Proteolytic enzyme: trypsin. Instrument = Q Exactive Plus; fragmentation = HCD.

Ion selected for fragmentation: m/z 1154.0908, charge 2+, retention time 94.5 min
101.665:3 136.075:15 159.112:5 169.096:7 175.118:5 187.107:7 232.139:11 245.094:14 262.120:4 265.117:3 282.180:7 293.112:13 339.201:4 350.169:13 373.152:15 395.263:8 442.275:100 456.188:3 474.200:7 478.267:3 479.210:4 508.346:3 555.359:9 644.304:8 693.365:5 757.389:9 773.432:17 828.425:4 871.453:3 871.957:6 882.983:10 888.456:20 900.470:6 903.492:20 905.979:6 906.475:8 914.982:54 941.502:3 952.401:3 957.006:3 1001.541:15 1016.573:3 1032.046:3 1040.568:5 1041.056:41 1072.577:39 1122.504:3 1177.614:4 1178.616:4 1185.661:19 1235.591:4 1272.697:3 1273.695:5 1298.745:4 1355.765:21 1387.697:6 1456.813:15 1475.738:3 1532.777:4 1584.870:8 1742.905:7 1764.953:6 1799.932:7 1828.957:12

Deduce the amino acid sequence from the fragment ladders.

From precursor m/z 1154.0908 and charge 2+, the neutral mass comes to 2306.167 Da.

y fragments, read from the C-terminus, starting with one water and one proton (19.018):
y1 175.118: +156.100 = R
y2 232.139: +57.021 = G
y4 442.275: +210.136 = perhaps L/I + P (order unknown)
y5 555.359: +113.084 = L/I
y7 773.432: +218.073 = perhaps A + M(+15.99), or M + S (order unknown)
y8 888.456: +115.024 = D
y9 1001.541: +113.085 = L/I
y10 1072.577: +71.036 = A
y11 1185.661: +113.084 = L/I
y12 1298.745: +113.084 = L/I
y13 1355.765: +57.020 = G
y14 1456.813: +101.048 = T
y15 1584.870: +128.057 = Q
y17 1828.957: +244.087 = perhaps D + E, or M(+15.99) + P (order unknown)
The whole peptide (MH+) lies 478.22 above the last y ion, matching a gap, not read here

b fragments, read from the N-terminus, starting with one proton (1.007):
b2 187.107: +186.100 = perhaps S + V (order unknown)
b3 350.169: +163.062 = Y
b4 479.210: +129.041 = E
b ion 952.401: +473.191 = a gap, not read here
b ion 1122.504: +170.103 = perhaps A + V, or G + L/I (order unknown)
b ion 1235.591: +113.087 = L/I

Combined: <gap 186.100>YE<gap 244.087>QTGLLALD<gap 218.073>L<gap 210.136>GR. These steps give only the mass of each gap. I and L are not distinguished.

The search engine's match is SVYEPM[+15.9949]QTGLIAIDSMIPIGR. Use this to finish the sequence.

186.100 Da is SV, whose residues add up to 186.100.
244.087 Da is PM[+15.9949], whose residues add up to 244.088.
218.073 Da is SM, whose residues add up to 218.073.
210.136 Da is PI, whose residues add up to 210.137.
Total: 2306.165 Da calculated, 2306.167 Da from the precursor.

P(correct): 99%
Peaks accounted for: y4 (442.28), y17(2+) (914.98), y10 (1072.58), y13 (1355.77), y8 (888.46), y11 (1185.66), y7 (773.43), internal PM[+15.9949]Q (373.15), immonium Y (136.08), y14 (1456.81), y9 (1001.54), internal PM[+15.9949] (245.09), internal YE (293.11), b3 (350.17), y17 (1828.96), y2 (232.14), y17-CH4SO(2+) (882.98), y5 (555.36), internal PM[+15.9949]QTGL (644.30), y17-NH3(2+) (906.48), y15 (1584.87), b2-H2O (169.10), internal PM[+15.9949]QT (474.20), b2 (187.11), y17-CH4SO (1764.95), y17-H2O(2+) (905.98), a2 (159.11), y1 (175.12), b4 (479.21), y12 (1298.75), b11 (1235.59), b10 (1122.50), b8 (952.40), internal YE-CO (265.12)
Probably mixed in: LLPALGPLGSDGQALPLSQSMLK/2 at m/z 1153.64, with b4 (395.26), y4 (478.27), b5 (508.35), y8 (903.49), y9 (1016.57), y12 (1272.70)